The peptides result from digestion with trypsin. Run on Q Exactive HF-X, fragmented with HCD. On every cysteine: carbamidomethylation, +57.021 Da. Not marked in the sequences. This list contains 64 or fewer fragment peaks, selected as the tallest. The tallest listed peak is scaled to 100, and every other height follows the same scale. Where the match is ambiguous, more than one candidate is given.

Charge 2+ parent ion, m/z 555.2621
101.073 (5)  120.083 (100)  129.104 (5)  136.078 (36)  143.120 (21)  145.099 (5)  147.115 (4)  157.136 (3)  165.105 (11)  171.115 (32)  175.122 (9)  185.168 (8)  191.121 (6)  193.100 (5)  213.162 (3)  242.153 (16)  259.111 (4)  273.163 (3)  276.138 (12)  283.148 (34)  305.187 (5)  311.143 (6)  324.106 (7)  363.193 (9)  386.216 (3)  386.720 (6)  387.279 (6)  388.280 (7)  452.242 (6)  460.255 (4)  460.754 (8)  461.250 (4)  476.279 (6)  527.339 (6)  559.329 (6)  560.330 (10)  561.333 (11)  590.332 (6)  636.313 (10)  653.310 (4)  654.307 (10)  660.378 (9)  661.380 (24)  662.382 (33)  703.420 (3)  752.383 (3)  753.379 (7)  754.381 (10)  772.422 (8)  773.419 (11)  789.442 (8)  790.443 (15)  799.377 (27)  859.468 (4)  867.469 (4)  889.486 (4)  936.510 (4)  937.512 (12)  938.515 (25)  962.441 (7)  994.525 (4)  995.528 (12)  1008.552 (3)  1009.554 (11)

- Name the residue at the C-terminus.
  Residue: lysine (K).

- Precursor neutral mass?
  Multiplying (m/z − 1.00728) by 2 gives a neutral mass of 1108.510 Da.

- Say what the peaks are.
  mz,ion
147.115,y1
363.193,y3
476.279,y4
636.313,y5
799.377,y6
962.441,y7
311.143,b2
129.104,y1-H2O
283.148,a2
120.083,imm. F
136.078,imm. Y

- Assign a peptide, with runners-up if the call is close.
  FYYCITDK
Est. probability: 99%